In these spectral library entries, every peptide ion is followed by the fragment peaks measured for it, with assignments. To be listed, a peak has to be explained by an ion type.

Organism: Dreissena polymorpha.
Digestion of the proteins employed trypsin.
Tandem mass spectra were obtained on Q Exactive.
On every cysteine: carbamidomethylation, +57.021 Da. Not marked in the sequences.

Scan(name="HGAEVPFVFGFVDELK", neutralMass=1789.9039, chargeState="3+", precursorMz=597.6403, mz_array=[129.102, 147.113, 195.088, 260.197, 296.150, 371.229, 395.166, 466.241, 494.237, 504.266, 603.330, 710.362, 738.354, 750.400, 807.423, 837.428, 954.494, 1053.553], intensity_array=[210, 189, 61, 73, 63, 53, 224, 228, 999, 200, 64, 61, 577, 180, 453, 250, 350, 60], ion=["y1-H2O", "y1", "b2", "y2", "b6^2", "y3-H2O", "b4", "a5", "b5", "y4", "y5", "a7", "b7", "y6", "y7", "b8", "y8", "y9"])
Estimated confidence: 0.99